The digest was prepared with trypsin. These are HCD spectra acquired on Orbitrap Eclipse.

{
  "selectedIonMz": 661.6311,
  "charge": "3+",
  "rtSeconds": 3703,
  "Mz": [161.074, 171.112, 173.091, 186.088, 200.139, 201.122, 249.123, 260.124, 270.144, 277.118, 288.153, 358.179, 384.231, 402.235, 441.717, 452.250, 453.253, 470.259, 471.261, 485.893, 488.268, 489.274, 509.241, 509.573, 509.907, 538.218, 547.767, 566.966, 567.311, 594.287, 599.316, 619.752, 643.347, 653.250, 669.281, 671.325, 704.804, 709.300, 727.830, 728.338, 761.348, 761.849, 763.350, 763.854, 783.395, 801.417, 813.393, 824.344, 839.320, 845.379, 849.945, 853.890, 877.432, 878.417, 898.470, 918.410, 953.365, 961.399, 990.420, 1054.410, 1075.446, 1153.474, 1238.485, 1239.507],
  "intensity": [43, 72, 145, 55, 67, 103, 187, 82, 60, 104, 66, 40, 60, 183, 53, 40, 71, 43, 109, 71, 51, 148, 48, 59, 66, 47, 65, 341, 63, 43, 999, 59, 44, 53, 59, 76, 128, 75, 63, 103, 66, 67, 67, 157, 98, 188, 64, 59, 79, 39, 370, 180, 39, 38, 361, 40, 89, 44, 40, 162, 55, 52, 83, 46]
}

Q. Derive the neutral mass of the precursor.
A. It comes to 1981.871 Da, via (m/z − 1.00728) × 3.

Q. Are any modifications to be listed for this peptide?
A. Yes, the peptide has carbamidomethylation on C15.

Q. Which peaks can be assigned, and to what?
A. 709.300: y6 | 824.344: y7 +D | 961.399: y8 +H | 1075.446: y9 +N | 538.218: y9 2+ | 1238.485: y10 +Y | 619.752: y10 2+ | 669.281: y11 2+ +V | 704.804: y12 2+ +A | 761.348: y13 2+ +L | 853.890: y15 2+ +GQ | 918.410: y16 2+ +E | 277.118: b2 +FE | 845.379: y15-NH3 2+ | 249.123: a2 | 761.849: y13 2+ isotope

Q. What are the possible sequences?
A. FEGQLAVYNHDGGPC[Carbamidomethyl]YR [99%]

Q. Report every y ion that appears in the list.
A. y6, y7, y8, y9, y10, y11, y12, y13, y15 and y16.

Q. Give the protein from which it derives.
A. Adenylyltransferase and sulfurtransferase MOCS3 (MOCS3, A0A8C2LH35), residues 209 to 225; number of other genes with the same peptide: 1.